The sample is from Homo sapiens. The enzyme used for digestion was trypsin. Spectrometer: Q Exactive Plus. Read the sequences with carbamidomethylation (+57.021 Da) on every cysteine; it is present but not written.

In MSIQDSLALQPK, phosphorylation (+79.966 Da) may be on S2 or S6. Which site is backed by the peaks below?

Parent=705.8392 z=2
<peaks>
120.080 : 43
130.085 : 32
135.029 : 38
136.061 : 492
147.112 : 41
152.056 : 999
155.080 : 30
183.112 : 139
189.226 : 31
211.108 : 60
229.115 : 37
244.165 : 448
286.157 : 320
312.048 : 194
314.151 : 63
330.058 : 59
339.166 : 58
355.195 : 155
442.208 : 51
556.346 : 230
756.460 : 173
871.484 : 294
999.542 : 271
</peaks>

The signal assigned to y7 at 756.460, y8 at 871.484 and y9 at 999.542 is compatible with S2 and not with S6. The modified residue is S2: MS[+79.9663]IQDSLALQPK.

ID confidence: confident, 99%
What each peak is: 130.085 [y1-NH3], 147.112 [y1], 244.165 [y2], 314.151 [b3-H3PO4], 355.195 [y3-NH3], 442.208 [b4-H3PO4], 556.346 [y5], 756.460 [y7], 871.484 [y8], 999.542 [y9]